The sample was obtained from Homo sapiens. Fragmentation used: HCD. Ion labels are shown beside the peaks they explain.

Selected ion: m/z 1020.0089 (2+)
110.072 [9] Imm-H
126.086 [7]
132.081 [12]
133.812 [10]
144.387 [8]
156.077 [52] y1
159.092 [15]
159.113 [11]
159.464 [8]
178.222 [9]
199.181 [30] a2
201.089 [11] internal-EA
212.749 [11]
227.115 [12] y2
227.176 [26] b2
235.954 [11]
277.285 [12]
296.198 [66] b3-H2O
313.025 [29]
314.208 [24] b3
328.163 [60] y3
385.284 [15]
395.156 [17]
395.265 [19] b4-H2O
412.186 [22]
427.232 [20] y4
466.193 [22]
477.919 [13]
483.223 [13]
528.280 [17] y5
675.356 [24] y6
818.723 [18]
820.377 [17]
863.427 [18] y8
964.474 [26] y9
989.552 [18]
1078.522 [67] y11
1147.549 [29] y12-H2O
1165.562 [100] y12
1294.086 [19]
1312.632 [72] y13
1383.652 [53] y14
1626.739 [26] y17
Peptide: LLSVGGEAFSGGTSTFTVTAH 99%
Modified residues: none
Molecular formula: C90H139N23O31
Monoisotopic mass: 2038.0007 Da
Precursor error: +1.2 ppm
Intensity explained: 71%
Backbone bonds with an ion: 15 of 20
Observed mass: 2038.003 Da
Stretches of unproven order: G5-E7, S14-T15